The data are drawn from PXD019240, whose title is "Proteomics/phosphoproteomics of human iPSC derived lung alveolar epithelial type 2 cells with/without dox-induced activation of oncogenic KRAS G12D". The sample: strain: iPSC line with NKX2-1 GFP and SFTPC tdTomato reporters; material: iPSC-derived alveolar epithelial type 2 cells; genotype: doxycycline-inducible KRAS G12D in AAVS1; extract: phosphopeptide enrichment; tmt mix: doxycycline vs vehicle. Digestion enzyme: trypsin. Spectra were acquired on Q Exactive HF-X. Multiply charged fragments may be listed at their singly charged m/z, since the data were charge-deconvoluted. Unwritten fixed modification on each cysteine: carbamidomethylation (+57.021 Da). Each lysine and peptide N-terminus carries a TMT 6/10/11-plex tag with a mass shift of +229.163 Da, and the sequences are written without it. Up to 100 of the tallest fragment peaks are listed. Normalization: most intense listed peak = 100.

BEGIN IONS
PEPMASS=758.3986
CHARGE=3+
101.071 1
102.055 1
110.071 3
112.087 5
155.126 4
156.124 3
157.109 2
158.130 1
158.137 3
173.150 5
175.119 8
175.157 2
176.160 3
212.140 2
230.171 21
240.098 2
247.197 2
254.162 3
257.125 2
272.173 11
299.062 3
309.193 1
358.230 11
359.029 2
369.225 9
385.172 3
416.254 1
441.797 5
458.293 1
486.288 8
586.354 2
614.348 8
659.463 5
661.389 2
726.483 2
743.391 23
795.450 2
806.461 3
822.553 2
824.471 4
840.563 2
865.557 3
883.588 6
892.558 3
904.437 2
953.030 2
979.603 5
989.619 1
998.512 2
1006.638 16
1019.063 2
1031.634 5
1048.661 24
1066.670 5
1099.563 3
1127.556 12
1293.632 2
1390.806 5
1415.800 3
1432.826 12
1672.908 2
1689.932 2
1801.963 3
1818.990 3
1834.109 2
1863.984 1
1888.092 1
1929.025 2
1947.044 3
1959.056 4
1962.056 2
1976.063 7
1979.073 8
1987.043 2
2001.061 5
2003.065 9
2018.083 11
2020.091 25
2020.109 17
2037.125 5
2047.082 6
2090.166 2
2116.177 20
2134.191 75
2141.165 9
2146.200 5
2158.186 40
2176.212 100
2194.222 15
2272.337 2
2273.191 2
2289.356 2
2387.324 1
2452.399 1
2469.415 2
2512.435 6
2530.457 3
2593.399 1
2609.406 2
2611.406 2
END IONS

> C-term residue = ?
It is arginine (R).

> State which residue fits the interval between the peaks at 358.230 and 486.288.
The gap is 128.058, which matches glutamine (Q), residue mass 128.059.

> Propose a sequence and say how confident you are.
QQQEPTGEPS[Phospho]PKRPR 0.99

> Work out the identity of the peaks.
175.12 = y1, 272.17 = y2, 441.80 = y5++, 358.23 = b1, 486.29 = b2, 614.35 = b3, 743.39 = b4, 998.51 = b7, 1127.56 = b8, 157.11 = y1-H2O, 254.16 = y2-H2O, 865.56 = y5-NH3, 1048.66 = y7-H3PO4, 1432.83 = y11-H3PO4, 1689.93 = y13-H3PO4, 1293.63 = b10-H3PO4, 458.29 = a2, 586.35 = a3, 1099.56 = a8, 2273.19 = prec, 101.07 = Imm-Q, 102.06 = Imm-E, 112.09 = Imm-R-NH3, 230.17 = tag ion

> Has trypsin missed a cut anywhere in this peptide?
The number of missed sites is 1: after K12.

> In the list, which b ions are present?
b1, b2, b3, b4, b7 and b8.

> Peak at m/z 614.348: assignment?
At m/z 614.348 the ion is b3, which denotes the first 3 residues (QQQ), charge 1+.

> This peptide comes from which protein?
High mobility group protein HMGI-C (HMGA2, P52926), residues 35 to 49.